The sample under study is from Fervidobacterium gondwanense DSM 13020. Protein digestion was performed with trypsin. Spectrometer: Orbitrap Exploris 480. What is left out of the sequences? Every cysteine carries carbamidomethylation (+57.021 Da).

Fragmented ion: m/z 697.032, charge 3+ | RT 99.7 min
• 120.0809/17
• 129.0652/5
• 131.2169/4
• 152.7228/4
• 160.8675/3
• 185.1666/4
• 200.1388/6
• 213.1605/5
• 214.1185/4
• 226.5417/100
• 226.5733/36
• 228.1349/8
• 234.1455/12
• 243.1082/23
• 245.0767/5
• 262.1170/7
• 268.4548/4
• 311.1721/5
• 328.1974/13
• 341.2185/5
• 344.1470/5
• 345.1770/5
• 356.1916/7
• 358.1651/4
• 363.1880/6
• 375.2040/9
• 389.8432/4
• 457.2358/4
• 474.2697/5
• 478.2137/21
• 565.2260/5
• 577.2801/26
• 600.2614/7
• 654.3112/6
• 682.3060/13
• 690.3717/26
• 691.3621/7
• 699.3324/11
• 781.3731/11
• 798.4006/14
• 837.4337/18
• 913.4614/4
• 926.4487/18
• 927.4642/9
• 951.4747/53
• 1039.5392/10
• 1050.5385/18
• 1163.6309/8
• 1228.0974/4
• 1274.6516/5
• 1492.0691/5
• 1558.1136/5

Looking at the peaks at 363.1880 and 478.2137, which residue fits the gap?
The difference is 115.0257, which corresponds to aspartate (D), residue mass 115.0269.

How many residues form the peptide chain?
Residue count: 19.

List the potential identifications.
AGNIEDVVQLVNFLVDESK 99%

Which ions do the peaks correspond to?
120.08 (imm. F), 129.07 (b2), 200.14 (int NI-CO), 213.16 (int LV), 214.12 (int VN), 228.13 (int NI), 234.15 (y2), 243.11 (b3), 245.08 (int ED), 262.12 (int NF), 328.20 (a4), 341.22 (int VQL), 344.15 (int EDV), 345.18 (y3-H2O), 356.19 (b4), 363.19 (y3), 375.20 (int NFL), 474.27 (int LVNF), 478.21 (y4), 577.28 (y5), 600.26 (b6), 682.31 (b7-NH3), 690.37 (y6), 691.36 (precursor-NH3³⁺), 699.33 (b7), 781.37 (b8-NH3), 798.40 (b8), 837.43 (y7), 926.45 (b9), 951.47 (y8), 1039.54 (b10), 1050.54 (y9), 1163.63 (y10), 1274.65 (y11-NH3)

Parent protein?
NAD(P)-dependent dehydrogenase, short-chain alcohol dehydrogenase family (SAMN02745226_01813, A0A1M7TC34), residues 201 to 219.

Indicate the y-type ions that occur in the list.
y2, y3, y4, y5, y6, y7, y8, y9 and y10.

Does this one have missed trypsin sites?
No missed cleavages.